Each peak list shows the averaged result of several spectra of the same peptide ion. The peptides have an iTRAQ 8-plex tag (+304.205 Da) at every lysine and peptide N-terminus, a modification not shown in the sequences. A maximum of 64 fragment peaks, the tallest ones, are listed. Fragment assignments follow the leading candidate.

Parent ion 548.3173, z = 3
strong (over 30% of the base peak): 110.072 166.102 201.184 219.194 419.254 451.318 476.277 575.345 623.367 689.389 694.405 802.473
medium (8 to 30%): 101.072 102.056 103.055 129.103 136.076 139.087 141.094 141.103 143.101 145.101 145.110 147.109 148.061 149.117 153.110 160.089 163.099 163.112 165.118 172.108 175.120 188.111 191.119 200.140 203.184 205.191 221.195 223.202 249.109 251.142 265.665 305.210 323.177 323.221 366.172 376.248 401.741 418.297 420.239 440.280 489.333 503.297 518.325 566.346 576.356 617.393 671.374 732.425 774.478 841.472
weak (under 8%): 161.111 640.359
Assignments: 689.39 is b4, 451.32 is y1, 476.28 is b2, 802.47 is b5, 623.37 is y3, 419.25 is b1, 575.35 is b3, 694.41 is y4, 305.21 is whole tag, 576.36 is b3 M+1, 566.35 is y2, 774.48 is a5, 841.47 is y5, 671.37 is b4-H2O
Suggested sequence: NGVNLFAGDK
Chance of being right: 99%
Also possible: -
Formula: C59[13C]14H119N19[15N]2O21 | Intensity explained: 34% | Protein's organism: Escherichia coli | Stretches of unproven order: none

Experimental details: Sample from Escherichia coli. Acquired with HCD fragmentation.